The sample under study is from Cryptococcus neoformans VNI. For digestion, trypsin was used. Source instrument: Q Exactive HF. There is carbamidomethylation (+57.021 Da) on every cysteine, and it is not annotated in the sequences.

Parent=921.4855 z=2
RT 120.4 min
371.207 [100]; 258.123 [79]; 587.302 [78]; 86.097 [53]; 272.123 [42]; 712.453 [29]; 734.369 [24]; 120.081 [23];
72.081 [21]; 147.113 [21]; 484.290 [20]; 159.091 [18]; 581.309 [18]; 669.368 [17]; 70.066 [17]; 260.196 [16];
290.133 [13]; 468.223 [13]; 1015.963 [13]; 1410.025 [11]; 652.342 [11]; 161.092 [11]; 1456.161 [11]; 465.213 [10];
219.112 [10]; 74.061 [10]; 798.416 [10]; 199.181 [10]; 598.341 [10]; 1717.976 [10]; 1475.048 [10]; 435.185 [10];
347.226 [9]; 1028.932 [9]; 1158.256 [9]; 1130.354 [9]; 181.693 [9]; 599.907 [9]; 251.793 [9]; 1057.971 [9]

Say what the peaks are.
147.113,y1 +K
260.196,y2 +L
347.226,y3 +S
587.302,y11++
258.123,b2 +WA
371.207,b3 +L
484.290,b4 +L
669.368,b6 +NA
798.416,b7 +E
581.309,b5-NH3
652.342,b6-NH3
70.066,imm(P)
72.081,imm(V)
86.097,imm(L/I)
159.091,imm(W)

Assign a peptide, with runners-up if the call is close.
WALLNAEPDVDLSASLK [0.99]

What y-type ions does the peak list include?
y1, y2, y3 and y11.

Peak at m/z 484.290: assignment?
The ion b4 accounts for m/z 484.290: the first 4 residues (WALL), charge 1+.

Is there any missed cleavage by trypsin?
No.